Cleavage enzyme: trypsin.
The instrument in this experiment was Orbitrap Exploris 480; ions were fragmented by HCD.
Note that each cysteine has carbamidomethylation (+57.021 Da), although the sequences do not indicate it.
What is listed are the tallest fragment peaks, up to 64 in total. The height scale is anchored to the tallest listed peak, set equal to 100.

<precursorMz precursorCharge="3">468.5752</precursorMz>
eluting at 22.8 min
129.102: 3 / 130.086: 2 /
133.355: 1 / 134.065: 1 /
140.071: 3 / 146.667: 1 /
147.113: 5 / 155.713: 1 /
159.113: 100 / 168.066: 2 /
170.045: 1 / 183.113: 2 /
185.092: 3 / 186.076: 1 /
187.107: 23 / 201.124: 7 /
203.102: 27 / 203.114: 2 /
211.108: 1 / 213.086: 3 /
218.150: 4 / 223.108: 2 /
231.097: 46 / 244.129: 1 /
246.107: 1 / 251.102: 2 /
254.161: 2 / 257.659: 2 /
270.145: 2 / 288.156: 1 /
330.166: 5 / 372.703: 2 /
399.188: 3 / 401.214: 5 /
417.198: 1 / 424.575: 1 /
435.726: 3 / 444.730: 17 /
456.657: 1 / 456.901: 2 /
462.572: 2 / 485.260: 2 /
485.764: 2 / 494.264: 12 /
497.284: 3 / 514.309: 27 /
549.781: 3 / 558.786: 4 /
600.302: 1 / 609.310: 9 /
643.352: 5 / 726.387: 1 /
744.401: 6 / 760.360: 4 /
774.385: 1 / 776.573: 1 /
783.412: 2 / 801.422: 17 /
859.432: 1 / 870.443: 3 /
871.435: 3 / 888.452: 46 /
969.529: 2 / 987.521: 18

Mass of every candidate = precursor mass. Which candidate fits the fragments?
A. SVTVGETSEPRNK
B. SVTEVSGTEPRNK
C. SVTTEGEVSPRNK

Answer: B

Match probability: 99%
Peaks accounted for: 129.102 -> y1-H2O, 130.086 -> y1-NH3, 147.113 -> y1, 159.113 -> a2, 183.113 -> internal VT-H2O, 187.107 -> b2, 201.124 -> internal VT, 203.102 -> internal TE-CO, 213.086 -> internal TE-H2O, 231.097 -> internal TE, 244.129 -> y2-NH3, 246.107 -> internal SGT, 254.161 -> internal PR, 257.659 -> y4(2+), 270.145 -> b3-H2O, 288.156 -> b3, 330.166 -> internal VTE, 372.703 -> y6(2+), 399.188 -> b4-H2O, 401.214 -> y7(2+), 417.198 -> b4, 435.726 -> y8-H2O(2+), 444.730 -> y8(2+), 462.572 -> parent-H2O(3+), 485.260 -> y9-H2O(2+), 485.764 -> y9-H2O(2+) M+1, 494.264 -> y9(2+), 497.284 -> y4-NH3, 514.309 -> y4, 549.781 -> y10-H2O(2+), 558.786 -> y10(2+), 600.302 -> y11-H2O(2+), 609.310 -> y11(2+), 643.352 -> y5, 726.387 -> y6-H2O, 744.401 -> y6, 783.412 -> y7-H2O, 801.422 -> y7, 870.443 -> y8-H2O, 888.452 -> y8, 987.521 -> y9